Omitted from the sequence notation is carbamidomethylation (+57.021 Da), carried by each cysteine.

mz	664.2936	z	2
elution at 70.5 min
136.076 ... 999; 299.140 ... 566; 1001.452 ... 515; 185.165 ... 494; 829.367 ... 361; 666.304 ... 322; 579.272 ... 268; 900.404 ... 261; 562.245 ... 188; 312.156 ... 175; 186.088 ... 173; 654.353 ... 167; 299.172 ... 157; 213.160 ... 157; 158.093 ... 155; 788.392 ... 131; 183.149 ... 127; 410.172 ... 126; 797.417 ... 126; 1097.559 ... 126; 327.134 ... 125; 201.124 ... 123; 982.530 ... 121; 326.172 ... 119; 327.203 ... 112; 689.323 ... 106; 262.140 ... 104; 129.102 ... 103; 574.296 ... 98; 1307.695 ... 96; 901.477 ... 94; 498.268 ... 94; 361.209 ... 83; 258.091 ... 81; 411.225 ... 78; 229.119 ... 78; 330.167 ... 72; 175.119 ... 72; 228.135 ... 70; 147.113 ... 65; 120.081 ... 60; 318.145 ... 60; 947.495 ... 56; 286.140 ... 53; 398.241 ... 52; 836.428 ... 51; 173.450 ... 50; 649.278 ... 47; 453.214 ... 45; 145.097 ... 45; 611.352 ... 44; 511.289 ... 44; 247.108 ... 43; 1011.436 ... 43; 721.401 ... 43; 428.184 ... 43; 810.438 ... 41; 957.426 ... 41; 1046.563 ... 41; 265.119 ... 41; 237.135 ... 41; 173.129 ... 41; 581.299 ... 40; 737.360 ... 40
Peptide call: YYTAYSPCFR
Match probability: 0.99
Monoisotopic mass: 1326.5703 Da
Cleavages seen: 6 of 9
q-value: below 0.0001
Organism: Fusobacterium nucleatum
Observed mass: 1326.573 Da
Stretches of unproven order: P7-F9
Fragment assignments: 175.12 y1+, 579.27 y4+, 666.30 y5+, 829.37 y6+, 900.40 y7+, 1001.45 y8+, 327.13 b2+, 428.18 b3+, 158.09 y1-NH3+, 562.25 y4-NH3+, 649.28 y5-NH3+, 410.17 b3-H2O+, 299.14 a2+, 247.11 int YT-H2O, 258.09 int PC, 265.12 int YT, 120.08 imm. F, 136.08 imm. Y
Likely co-fragmented peptide: VINALGDPIDGKGEIHVDK [z=3] - 147.11 y1+, 213.16 b2+, 262.14 y2+, 327.20 b3+, 361.21 y3+, 398.24 b4+, 498.27 y4+, 611.35 y5+, 797.42 y7+, 982.53 y9+, 1097.56 y10+, 1307.70 y12+

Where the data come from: The sample was taken from Fusobacterium nucleatum subsp. nucleatum ATCC 23726. Experimental condition: strain: ATCC 23726; material: cells; genome: NZ_CP028109.1. Enzyme: trypsin. Acquisition details: instrument Orbitrap Fusion, fragmentation HCD.